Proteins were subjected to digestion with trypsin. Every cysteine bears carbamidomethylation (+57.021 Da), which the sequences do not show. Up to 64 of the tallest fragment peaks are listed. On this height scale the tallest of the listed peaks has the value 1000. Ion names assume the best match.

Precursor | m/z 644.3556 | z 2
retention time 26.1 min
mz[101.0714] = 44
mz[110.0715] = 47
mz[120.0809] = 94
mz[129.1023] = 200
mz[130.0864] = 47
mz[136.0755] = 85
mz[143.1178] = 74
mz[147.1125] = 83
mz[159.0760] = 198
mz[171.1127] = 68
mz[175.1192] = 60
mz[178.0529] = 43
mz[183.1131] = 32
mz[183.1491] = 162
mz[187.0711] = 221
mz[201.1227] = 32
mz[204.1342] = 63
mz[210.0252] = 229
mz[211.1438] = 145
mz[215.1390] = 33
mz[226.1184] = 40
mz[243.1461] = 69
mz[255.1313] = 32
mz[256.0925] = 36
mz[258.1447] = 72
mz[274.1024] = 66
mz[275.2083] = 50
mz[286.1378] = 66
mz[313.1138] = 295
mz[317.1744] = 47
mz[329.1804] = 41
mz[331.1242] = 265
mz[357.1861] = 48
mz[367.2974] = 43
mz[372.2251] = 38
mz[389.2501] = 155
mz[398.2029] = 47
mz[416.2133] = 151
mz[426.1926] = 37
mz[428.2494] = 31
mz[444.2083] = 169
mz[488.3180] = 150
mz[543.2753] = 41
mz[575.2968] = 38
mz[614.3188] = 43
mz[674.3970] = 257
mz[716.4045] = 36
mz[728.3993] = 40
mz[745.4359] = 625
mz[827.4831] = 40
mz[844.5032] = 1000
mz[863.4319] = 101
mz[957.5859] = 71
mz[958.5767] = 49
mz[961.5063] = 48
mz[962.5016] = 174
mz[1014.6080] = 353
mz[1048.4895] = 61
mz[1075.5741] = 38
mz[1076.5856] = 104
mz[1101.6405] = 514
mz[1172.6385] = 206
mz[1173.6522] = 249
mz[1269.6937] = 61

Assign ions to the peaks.
- y1 +K, 147.1125
- y2 +K, 275.2083
- y3 +N, 389.2501
- y4 +V, 488.3180
- y5 +W, 674.3970
- y6 +A, 745.4359
- y7 +V, 844.5032
- y8 +I, 957.5859
- y9 +G, 1014.6080
- y10 +S, 1101.6405
- b2 +DA, 187.0711
- b3 +S, 274.1024
- b4 +G, 331.1242
- b5 +I, 444.2083
- b6 +V, 543.2753
- b7 +A, 614.3188
- y1-H2O, 129.1023
- y1-NH3, 130.0864
- y3-NH3, 372.2251
- y7-NH3, 827.4831
- b3-H2O, 256.0925
- b4-H2O, 313.1138
- a2, 159.0760
- a5, 416.2133
- internal-GI-CO, 143.1178
- internal-GI, 171.1127
- internal-NK, 243.1461
- internal-SGI, 258.1447
- internal-ASGI, 329.1804

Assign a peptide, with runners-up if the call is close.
{"DASGIVAWVNKK": "confident"}

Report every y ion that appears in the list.
y1, y2, y3, y4, y5, y6, y7, y8, y9 and y10.

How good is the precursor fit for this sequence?
The m/z should be 644.3564 in theory, so the error is -1.3 ppm.

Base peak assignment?
Ion: y7. m/z: 844.5032. Corresponds to the last 7 residues (VAWVNKK), charge 1+.